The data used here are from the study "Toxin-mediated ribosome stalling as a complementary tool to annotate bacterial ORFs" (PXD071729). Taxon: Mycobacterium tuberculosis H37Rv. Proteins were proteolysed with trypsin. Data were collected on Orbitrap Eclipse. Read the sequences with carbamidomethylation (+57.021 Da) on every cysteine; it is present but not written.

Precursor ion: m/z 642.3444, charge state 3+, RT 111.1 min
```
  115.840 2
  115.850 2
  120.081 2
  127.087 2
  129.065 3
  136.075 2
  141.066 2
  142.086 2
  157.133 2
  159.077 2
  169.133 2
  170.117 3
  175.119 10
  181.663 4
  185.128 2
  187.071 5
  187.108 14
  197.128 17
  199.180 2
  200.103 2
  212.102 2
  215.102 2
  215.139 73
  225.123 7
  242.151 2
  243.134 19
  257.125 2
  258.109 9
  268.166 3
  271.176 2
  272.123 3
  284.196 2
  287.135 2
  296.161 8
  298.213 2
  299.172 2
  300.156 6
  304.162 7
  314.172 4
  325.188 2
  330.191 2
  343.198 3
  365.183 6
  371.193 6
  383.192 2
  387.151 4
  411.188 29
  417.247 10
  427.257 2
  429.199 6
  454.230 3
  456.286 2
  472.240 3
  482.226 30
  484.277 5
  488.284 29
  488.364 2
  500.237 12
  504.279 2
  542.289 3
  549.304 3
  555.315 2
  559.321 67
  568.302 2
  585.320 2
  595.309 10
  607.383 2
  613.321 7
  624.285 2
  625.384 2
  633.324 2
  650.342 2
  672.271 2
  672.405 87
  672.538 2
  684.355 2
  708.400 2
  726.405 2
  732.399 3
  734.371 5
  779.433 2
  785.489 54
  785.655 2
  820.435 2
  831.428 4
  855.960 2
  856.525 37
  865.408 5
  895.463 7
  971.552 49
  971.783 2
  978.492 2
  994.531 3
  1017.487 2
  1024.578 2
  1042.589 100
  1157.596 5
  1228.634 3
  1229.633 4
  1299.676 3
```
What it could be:
1. DVGAAVLAAYVYSLDNKR - 90%
Modified residues: none; Share of listed intensity explained: 7%; Bonds covered: 9 of 17; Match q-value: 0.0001; Source protein: Probable conserved membrane protein (Rv3587c, O53572); Precursor neutral mass: 1924.011 Da; Residues whose order the peaks leave open: D1-V2, A4-L7, S13-K17
What each peak is: a2 187.11, y1 175.12, y7 895.46, y9 1157.60, y10 isotope 1229.63, y8 994.53, y10 1228.63, y11 1299.68, b3 272.12, y6 732.40, imm. Y 136.08, b2 215.10, y16++ 855.96, y11++ 650.34
Probable co-eluting peptide: EIADALLAALER, charge 2, m/z 642.86; its peaks: b2 243.13, y2 304.16, b3 314.17, y3 417.25, b4 429.20, y4 488.28, b5 500.24, y5 559.32, b6 613.32, y6 672.41, b7 726.41, y7 785.49, y8 856.53, y9 971.55, y10 1042.59